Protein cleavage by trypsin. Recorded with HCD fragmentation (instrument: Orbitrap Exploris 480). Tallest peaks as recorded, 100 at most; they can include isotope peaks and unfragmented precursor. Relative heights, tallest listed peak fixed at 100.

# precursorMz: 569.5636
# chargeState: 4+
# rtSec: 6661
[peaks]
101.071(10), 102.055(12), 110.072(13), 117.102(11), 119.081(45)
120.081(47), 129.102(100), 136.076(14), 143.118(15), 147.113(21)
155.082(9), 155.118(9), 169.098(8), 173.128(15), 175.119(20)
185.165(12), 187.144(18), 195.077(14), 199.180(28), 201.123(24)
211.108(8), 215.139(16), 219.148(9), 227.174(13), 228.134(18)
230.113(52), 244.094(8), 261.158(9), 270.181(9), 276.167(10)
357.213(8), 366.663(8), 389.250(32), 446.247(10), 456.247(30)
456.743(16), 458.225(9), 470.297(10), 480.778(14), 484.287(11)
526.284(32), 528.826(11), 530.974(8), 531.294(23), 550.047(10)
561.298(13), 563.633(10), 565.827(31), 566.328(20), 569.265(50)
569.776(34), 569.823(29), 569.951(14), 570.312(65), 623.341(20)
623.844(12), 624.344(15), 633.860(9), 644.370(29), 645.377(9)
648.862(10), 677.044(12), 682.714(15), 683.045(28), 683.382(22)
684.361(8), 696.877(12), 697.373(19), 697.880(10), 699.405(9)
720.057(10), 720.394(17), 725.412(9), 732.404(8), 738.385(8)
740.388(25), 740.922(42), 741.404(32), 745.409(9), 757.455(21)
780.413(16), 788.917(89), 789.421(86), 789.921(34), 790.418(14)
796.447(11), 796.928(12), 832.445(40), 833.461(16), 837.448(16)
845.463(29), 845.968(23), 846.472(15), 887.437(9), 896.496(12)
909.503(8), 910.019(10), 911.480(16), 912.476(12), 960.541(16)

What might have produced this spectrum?
TQDIKLPSFDGLKSENIITR (confidence 0.99)

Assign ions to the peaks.
101.071 → imm. Q
102.055 → imm. E
120.081 → imm. F
175.119 → y1
230.113 → b2
276.167 → y2
357.213 → int DIK
389.250 → y3
458.225 → b4
470.297 → int DIKL
480.778 → y8(2+)
526.284 → y14(3+)
565.827 → y10(2+)
566.328 → y10(2+)+i
623.341 → y11(2+)
623.844 → y11(2+)+i
624.344 → y11(2+)+2i
644.370 → y17(3+)
682.714 → y18(3+)
683.045 → y18(3+)+i
683.382 → y18(3+)+2i
696.877 → y12(2+)
697.373 → y12(2+)+i
697.880 → y12(2+)+2i
699.405 → b6
725.412 → y19(3+)
740.388 → y13(2+)
745.409 → y6
780.413 → y14-NH3(2+)
788.917 → y14(2+)
789.421 → y14(2+)+i
789.921 → y14(2+)+2i
790.418 → y14(2+)+3i
796.447 → b7
832.445 → y7
845.463 → y15(2+)
845.968 → y15(2+)+i
846.472 → y15(2+)+2i
887.437 → b16(2+)
909.503 → y16(2+)
960.541 → y8

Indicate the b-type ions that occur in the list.
b2, b4, b6, b7 and b16.